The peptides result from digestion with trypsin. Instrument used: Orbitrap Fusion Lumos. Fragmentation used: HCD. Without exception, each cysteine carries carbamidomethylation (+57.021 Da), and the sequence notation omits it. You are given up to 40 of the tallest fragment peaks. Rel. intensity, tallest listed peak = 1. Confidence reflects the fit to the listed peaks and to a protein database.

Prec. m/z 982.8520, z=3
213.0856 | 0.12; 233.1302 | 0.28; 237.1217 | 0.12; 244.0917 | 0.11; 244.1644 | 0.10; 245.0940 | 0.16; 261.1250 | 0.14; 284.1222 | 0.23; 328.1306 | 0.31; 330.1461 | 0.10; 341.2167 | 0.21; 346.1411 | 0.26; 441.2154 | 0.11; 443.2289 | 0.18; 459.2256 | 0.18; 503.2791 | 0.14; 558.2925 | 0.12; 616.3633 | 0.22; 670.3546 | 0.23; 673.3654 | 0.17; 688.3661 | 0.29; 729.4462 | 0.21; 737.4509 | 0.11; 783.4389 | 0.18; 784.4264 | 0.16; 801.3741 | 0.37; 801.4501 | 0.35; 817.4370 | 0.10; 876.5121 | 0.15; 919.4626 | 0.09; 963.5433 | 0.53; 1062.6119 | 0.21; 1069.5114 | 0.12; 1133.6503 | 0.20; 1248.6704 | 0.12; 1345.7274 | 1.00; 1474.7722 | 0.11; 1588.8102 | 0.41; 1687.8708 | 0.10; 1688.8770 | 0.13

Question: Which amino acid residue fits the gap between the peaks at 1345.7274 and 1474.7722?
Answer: The residue matching the gap of 129.0448 is glutamate (E), residue mass 129.0426.

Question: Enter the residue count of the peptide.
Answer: 26 residues in total.

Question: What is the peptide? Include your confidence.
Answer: M[Oxidation]ISINLLPM[Oxidation]TLVNEPDAVSFLLNEIK, 99%

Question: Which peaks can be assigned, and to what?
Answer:
y(12): 1345.7274
y(8): 963.5433
y(14): 1588.8102
b(7): 801.4501
internal-PM[Oxidation]T-H2O: 328.1306
b(6): 688.3661
a(2): 233.1302
internal-PM[Oxidation]T: 346.1411
b(6)-H2O: 670.3546
internal-PDA: 284.1222
y(5): 616.3633
internal-INL: 341.2167
y(9): 1062.6119
y(6): 729.4462
y(10): 1133.6503
internal-LPM[Oxidation]T: 459.2256
b(4)-H2O: 443.2289
b(7)-H2O: 783.4389
y(12)++: 673.3654
internal-PM[Oxidation]: 245.0940
b(7)-NH3: 784.4264
y(7): 876.5121
b(2): 261.1250
y(4): 503.2791
y(15) isotope: 1688.8770
internal-PM[Oxidation]TLV: 558.2925
internal-PD: 213.0856
y(11): 1248.6704
y(13): 1474.7722
internal-NE: 244.0917
b(7)-CH4SO: 737.4509
y(15): 1687.8708
b(3)-H2O: 330.1461